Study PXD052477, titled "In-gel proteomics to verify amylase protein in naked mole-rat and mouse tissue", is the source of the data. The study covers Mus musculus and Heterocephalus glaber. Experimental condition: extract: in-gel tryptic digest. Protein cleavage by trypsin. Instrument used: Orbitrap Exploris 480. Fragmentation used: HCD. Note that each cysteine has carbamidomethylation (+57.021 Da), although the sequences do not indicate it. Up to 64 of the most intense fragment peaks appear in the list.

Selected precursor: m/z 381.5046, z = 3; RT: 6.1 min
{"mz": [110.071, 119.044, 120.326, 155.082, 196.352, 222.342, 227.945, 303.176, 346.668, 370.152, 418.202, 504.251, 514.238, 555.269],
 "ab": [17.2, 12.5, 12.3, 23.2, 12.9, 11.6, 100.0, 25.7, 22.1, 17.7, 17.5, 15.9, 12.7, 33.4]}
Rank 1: EASYHHDAGR
Estimated probability: 90%
Modifications: none; Chemical formula: C47H67N17O17; Calculated mass: 1141.4901 Da; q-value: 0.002; Source protein: Serine/threonine-protein phosphatase 2B catalytic subunit gamma isoform (Ppp3cc, P48455); Position in protein: 481-490; Protein's organism: Mus musculus; Precursor neutral mass: 1141.492 Da
Peaks accounted for: H immonium (110.07); y3 (303.18); y6^2 (346.67); y4 (418.20); y5 (555.27)